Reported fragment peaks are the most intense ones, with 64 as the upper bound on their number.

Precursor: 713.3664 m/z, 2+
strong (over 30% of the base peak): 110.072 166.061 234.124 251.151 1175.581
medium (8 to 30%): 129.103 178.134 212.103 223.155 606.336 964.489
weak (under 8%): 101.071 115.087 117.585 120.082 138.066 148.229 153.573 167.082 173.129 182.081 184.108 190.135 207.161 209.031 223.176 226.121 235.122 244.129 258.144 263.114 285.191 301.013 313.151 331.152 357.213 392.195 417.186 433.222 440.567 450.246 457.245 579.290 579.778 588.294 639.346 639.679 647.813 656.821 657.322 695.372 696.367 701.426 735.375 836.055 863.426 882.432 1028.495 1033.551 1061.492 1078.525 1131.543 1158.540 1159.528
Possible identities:
#1 IHPNTQEGVRQF (0.99)
Matched intensity: 60%
Bond coverage: 8 of 11
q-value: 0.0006
Measured neutral mass: 1424.718 Da
Order not shown by the fragments: G8-V9, R10-F12
Assignments:
1175.581,y10
251.151,b2
110.072,imm H
223.155,a2
606.336,y5
212.103,internal PN
964.489,y8
1078.525,y9
1158.540,y10-NH3
588.294,y10²⁺
735.375,y6
863.426,y7
647.813,y11-H2O²⁺
450.246,y3
313.151,internal PNT
101.071,imm Q
1061.492,y9-NH3
579.778,y10-NH3²⁺
433.222,y3-NH3
657.322,y11²⁺+i
120.082,imm F
579.290,y10-H2O²⁺
184.108,internal PN-CO
656.821,y11²⁺

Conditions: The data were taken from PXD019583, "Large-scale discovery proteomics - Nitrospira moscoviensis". Sample origin: Nitrospira moscoviensis. Sample details: strain: M-1; genome: NZ_CP011801.1; material: cells; medium: NOB mineral salts medium with nitrite; setting: membrane bioreactor, steady state; extract: membrane protein fraction (DDM solubilised). Digestion was done with chymotrypsin. Tandem mass spectra were obtained on Q Exactive.